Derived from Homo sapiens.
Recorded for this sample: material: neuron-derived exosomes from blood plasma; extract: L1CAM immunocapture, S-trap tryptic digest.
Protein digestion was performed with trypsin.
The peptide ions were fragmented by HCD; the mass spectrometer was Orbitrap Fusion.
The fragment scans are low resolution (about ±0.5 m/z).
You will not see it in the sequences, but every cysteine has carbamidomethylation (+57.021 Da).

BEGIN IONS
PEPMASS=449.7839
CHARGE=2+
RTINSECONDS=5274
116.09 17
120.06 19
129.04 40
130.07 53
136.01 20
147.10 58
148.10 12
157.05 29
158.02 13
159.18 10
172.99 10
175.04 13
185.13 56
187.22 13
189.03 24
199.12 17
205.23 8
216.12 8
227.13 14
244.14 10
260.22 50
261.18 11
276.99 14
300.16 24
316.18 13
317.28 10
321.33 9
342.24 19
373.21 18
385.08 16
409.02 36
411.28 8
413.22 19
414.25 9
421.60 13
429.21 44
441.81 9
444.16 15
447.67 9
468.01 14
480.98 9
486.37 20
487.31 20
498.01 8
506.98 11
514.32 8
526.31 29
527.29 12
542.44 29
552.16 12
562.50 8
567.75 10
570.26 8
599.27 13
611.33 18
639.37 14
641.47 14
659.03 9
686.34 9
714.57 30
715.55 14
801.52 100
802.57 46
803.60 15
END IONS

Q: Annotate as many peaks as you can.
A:
y1 +K	147.10
y2 +L	260.22
y3 +L	373.21
y4 +L	486.37
y6 +DL	714.57
y7 +S	801.52
b2 +PS	185.13
b3 +D	300.16
b4 +L	413.22
b5 +L	526.31
b6 +L	639.37
y1-H2O	129.04
y1-NH3	130.07
a2	157.05
b5 13C	527.29
y6 13C	715.55
y7 13C	802.57

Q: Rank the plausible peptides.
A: PSDLLLLK, very strong

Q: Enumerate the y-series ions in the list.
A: y1, y2, y3, y4, y6 and y7.

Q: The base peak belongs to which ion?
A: Ion: y7. m/z: 801.52. Corresponds to the last 7 residues (SDLLLLK), charge 1+.

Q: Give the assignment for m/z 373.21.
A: The signal at m/z 373.21 is annotated y3: the last 3 residues (LLK), charge 1+.